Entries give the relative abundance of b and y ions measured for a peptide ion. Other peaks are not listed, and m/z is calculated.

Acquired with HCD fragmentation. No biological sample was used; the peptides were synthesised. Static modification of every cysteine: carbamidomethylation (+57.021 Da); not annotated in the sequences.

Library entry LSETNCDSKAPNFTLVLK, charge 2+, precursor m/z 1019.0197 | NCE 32
m/z:931.561; relInt:1000; annotation:y8+
m/z:260.197; relInt:681; annotation:y2+
m/z:1106.478; relInt:604; annotation:b10+
m/z:1002.598; relInt:513; annotation:y9+
m/z:147.113; relInt:427; annotation:y1+
m/z:359.265; relInt:392; annotation:y3+
m/z:1217.725; relInt:306; annotation:y11+
m/z:854.440; relInt:240; annotation:y15++
m/z:472.349; relInt:223; annotation:y4+
m/z:1332.752; relInt:207; annotation:y12+
m/z:783.349; relInt:200; annotation:b14++
m/z:918.962; relInt:183; annotation:y16++
m/z:839.891; relInt:172; annotation:b15++
m/z:962.478; relInt:161; annotation:y17++
m/z:201.123; relInt:154; annotation:b2+
m/z:1130.693; relInt:153; annotation:y10+
m/z:803.917; relInt:148; annotation:y14++
m/z:1492.783; relInt:148; annotation:y13+
m/z:573.397; relInt:145; annotation:y5+
m/z:431.214; relInt:137; annotation:b4+
m/z:1035.441; relInt:132; annotation:b9+
m/z:820.314; relInt:125; annotation:b7+
m/z:732.825; relInt:108; annotation:b13++
m/z:720.465; relInt:96; annotation:y6+
m/z:889.425; relInt:95; annotation:b16++
m/z:705.287; relInt:94; annotation:b6+
m/z:1777.843; relInt:83; annotation:b16+
m/z:907.346; relInt:82; annotation:b8+
m/z:659.291; relInt:78; annotation:b12++
m/z:746.895; relInt:75; annotation:y13++
m/z:1606.826; relInt:70; annotation:y14+
m/z:1565.690; relInt:66; annotation:b14+
m/z:1464.642; relInt:65; annotation:b13+
m/z:330.166; relInt:56; annotation:b3+
m/z:1707.873; relInt:55; annotation:y15+
m/z:1317.574; relInt:55; annotation:b12+
m/z:1678.774; relInt:49; annotation:b15+

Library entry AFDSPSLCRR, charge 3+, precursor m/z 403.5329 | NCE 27
m/z:495.743; relInt:1000; annotation:y8++
m/z:438.229; relInt:761; annotation:y7++
m/z:569.277; relInt:282; annotation:y9++
m/z:394.713; relInt:180; annotation:y6++
m/z:219.113; relInt:73; annotation:b2+
m/z:175.119; relInt:59; annotation:y1+
m/z:491.251; relInt:15; annotation:y3+
m/z:346.187; relInt:14; annotation:y5++
m/z:334.140; relInt:11; annotation:b3+
m/z:302.671; relInt:6; annotation:y4++
m/z:691.367; relInt:6; annotation:y5+

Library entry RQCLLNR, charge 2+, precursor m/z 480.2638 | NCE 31
m/z:175.119; relInt:1000; annotation:y1+
m/z:803.419; relInt:595; annotation:y6+
m/z:785.409; relInt:561; annotation:b6+
m/z:671.366; relInt:493; annotation:b5+
m/z:558.282; relInt:346; annotation:b4+
m/z:675.361; relInt:253; annotation:y5+
m/z:445.198; relInt:149; annotation:b3+
m/z:289.162; relInt:106; annotation:y2+
m/z:515.330; relInt:92; annotation:y4+
m/z:402.246; relInt:61; annotation:y3+
m/z:279.644; relInt:59; annotation:b4++
m/z:393.208; relInt:54; annotation:b6++
m/z:285.167; relInt:47; annotation:b2+
m/z:338.184; relInt:36; annotation:y5++

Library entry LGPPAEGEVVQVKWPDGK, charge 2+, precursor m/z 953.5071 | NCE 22
m/z:868.454; relInt:1000; annotation:y16++
m/z:416.214; relInt:244; annotation:y4+
m/z:1490.800; relInt:170; annotation:b14+
m/z:851.944; relInt:137; annotation:b16++
m/z:896.965; relInt:131; annotation:y17++
m/z:602.293; relInt:130; annotation:y5+
m/z:1341.716; relInt:90; annotation:y12+
m/z:1638.849; relInt:89; annotation:y15+
m/z:1176.626; relInt:87; annotation:b12+
m/z:1056.584; relInt:42; annotation:y9+
m/z:730.388; relInt:41; annotation:y6+
m/z:565.298; relInt:38; annotation:b6+
m/z:957.515; relInt:36; annotation:y8+
m/z:1304.721; relInt:36; annotation:b13+
m/z:949.499; relInt:35; annotation:b10+
m/z:204.134; relInt:34; annotation:y2+
m/z:850.430; relInt:34; annotation:b9+

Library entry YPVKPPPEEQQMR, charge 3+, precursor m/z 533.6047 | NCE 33
m/z:556.264; relInt:1000; annotation:y9++
m/z:507.737; relInt:312; annotation:y8++
m/z:1111.520; relInt:311; annotation:y9+
m/z:620.311; relInt:265; annotation:y10++
m/z:917.415; relInt:229; annotation:y7+
m/z:691.319; relInt:213; annotation:y5+
m/z:562.277; relInt:169; annotation:y4+
m/z:820.362; relInt:138; annotation:y6+
m/z:1014.467; relInt:133; annotation:y8+
m/z:718.372; relInt:125; annotation:y12++
m/z:261.123; relInt:108; annotation:b2+
m/z:175.119; relInt:102; annotation:y1+
m/z:459.211; relInt:91; annotation:y7++
m/z:341.700; relInt:87; annotation:b6++
m/z:669.845; relInt:65; annotation:y11++
m/z:434.218; relInt:62; annotation:y3+
m/z:306.159; relInt:46; annotation:y2+
m/z:293.173; relInt:43; annotation:b5++
m/z:585.340; relInt:28; annotation:b5+
m/z:360.192; relInt:19; annotation:b3+
m/z:454.747; relInt:18; annotation:b8++
m/z:682.392; relInt:15; annotation:b6+
m/z:488.287; relInt:15; annotation:b4+
m/z:583.298; relInt:14; annotation:b10++
m/z:390.226; relInt:13; annotation:b7++
m/z:908.488; relInt:12; annotation:b8+

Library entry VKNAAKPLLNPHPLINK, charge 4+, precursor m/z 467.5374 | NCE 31
m/z:584.377; relInt:1000; annotation:y5+
m/z:419.256; relInt:849; annotation:y11+++
m/z:628.380; relInt:709; annotation:y11++
m/z:547.326; relInt:697; annotation:y15+++
m/z:292.692; relInt:407; annotation:y5++
m/z:147.113; relInt:379; annotation:y1+
m/z:261.156; relInt:297; annotation:y2+
m/z:590.025; relInt:292; annotation:y16+++
m/z:818.488; relInt:292; annotation:y7+
m/z:409.748; relInt:262; annotation:y7++
m/z:228.171; relInt:208; annotation:b2+
m/z:374.240; relInt:193; annotation:y3+
m/z:523.311; relInt:191; annotation:y9++
m/z:484.288; relInt:177; annotation:b5+
m/z:207.129; relInt:174; annotation:b4++
m/z:579.853; relInt:121; annotation:y10++
m/z:642.383; relInt:120; annotation:b12++
m/z:487.324; relInt:115; annotation:y4+
m/z:361.221; relInt:105; annotation:y6++
m/z:525.327; relInt:101; annotation:b10++
m/z:466.769; relInt:87; annotation:y8++
m/z:1045.615; relInt:84; annotation:y9+
m/z:721.436; relInt:83; annotation:y6+
m/z:932.531; relInt:73; annotation:y8+
m/z:574.346; relInt:71; annotation:b16+++
m/z:509.312; relInt:71; annotation:y14+++
m/z:692.427; relInt:67; annotation:y12++
m/z:820.486; relInt:67; annotation:y15++
m/z:342.214; relInt:62; annotation:b3+
m/z:573.853; relInt:61; annotation:b11++
m/z:498.637; relInt:60; annotation:b14+++
m/z:244.166; relInt:50; annotation:y4++
m/z:306.695; relInt:46; annotation:b6++
m/z:428.591; relInt:40; annotation:b12+++

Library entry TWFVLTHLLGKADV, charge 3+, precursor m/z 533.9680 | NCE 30
m/z:656.885; relInt:1000; annotation:y12++
m/z:288.134; relInt:579; annotation:b2+
m/z:583.351; relInt:230; annotation:y11++
m/z:477.274; relInt:156; annotation:y9++
m/z:489.267; relInt:152; annotation:y5+
m/z:602.351; relInt:142; annotation:y6+
m/z:953.541; relInt:133; annotation:y9+
m/z:426.751; relInt:132; annotation:y8++
m/z:715.435; relInt:128; annotation:y7+
m/z:852.494; relInt:106; annotation:y8+
m/z:1066.625; relInt:82; annotation:y10+
m/z:435.203; relInt:72; annotation:b3+
m/z:233.113; relInt:69; annotation:y2+
m/z:432.245; relInt:52; annotation:y4+
m/z:118.086; relInt:50; annotation:y1+

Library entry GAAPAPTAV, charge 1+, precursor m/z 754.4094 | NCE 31
m/z:387.224; relInt:1000; annotation:y4+
m/z:555.314; relInt:322; annotation:y6+
m/z:297.156; relInt:149; annotation:b4+
m/z:626.351; relInt:87; annotation:y7+
m/z:368.193; relInt:83; annotation:b5+
m/z:290.171; relInt:66; annotation:y3+
m/z:637.330; relInt:50; annotation:b8+
m/z:458.261; relInt:50; annotation:y5+
m/z:566.293; relInt:44; annotation:b7+
m/z:189.123; relInt:39; annotation:y2+
m/z:200.103; relInt:37; annotation:b3+
m/z:129.066; relInt:15; annotation:b2+

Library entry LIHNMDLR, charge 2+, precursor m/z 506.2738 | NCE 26
m/z:393.190; relInt:1000; annotation:y6++
m/z:288.203; relInt:563; annotation:y2+
m/z:785.372; relInt:324; annotation:y6+
m/z:648.313; relInt:267; annotation:y5+
m/z:724.345; relInt:183; annotation:b6+
m/z:364.234; relInt:134; annotation:b3+
m/z:449.732; relInt:124; annotation:y7++
m/z:175.119; relInt:59; annotation:y1+
m/z:478.277; relInt:58; annotation:b4+
m/z:534.270; relInt:51; annotation:y4+
m/z:227.175; relInt:33; annotation:b2+
m/z:609.318; relInt:10; annotation:b5+
m/z:898.456; relInt:10; annotation:y7+
m/z:403.230; relInt:8; annotation:y3+

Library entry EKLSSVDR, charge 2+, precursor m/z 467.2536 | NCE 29
m/z:676.362; relInt:1000; annotation:y6+
m/z:563.278; relInt:899; annotation:y5+
m/z:458.261; relInt:714; annotation:b4+
m/z:175.119; relInt:280; annotation:y1+
m/z:476.246; relInt:254; annotation:y4+
m/z:402.732; relInt:150; annotation:y7++
m/z:371.229; relInt:137; annotation:b3+
m/z:644.361; relInt:91; annotation:b6+
m/z:258.145; relInt:59; annotation:b2+
m/z:389.214; relInt:57; annotation:y3+
m/z:290.146; relInt:23; annotation:y2+
m/z:804.457; relInt:22; annotation:y7+

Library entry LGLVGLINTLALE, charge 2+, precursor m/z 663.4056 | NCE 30
m/z:148.060; relInt:1000; annotation:y1+
m/z:261.145; relInt:989; annotation:y2+
m/z:284.197; relInt:249; annotation:b3+
m/z:881.545; relInt:224; annotation:b9+
m/z:553.371; relInt:192; annotation:b6+
m/z:1065.667; relInt:183; annotation:b11+
m/z:440.287; relInt:141; annotation:b5+
m/z:332.182; relInt:112; annotation:y3+
m/z:383.265; relInt:111; annotation:b4+
m/z:994.630; relInt:101; annotation:b10+
m/z:666.455; relInt:74; annotation:b7+
m/z:780.498; relInt:74; annotation:b8+
m/z:1178.751; relInt:68; annotation:b12+
m/z:171.113; relInt:44; annotation:b2+

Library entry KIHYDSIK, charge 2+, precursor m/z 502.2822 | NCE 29
m/z:762.378; relInt:1000; annotation:y6+
m/z:381.693; relInt:606; annotation:y6++
m/z:147.113; relInt:575; annotation:y1+
m/z:875.462; relInt:539; annotation:y7+
m/z:857.452; relInt:484; annotation:b7+
m/z:625.319; relInt:335; annotation:y5+
m/z:347.229; relInt:195; annotation:y3+
m/z:744.367; relInt:157; annotation:b6+
m/z:242.186; relInt:138; annotation:b2+
m/z:438.235; relInt:125; annotation:y7++
m/z:462.256; relInt:124; annotation:y4+
m/z:657.336; relInt:110; annotation:b5+
m/z:379.245; relInt:105; annotation:b3+
m/z:429.229; relInt:78; annotation:b7++
m/z:260.197; relInt:28; annotation:y2+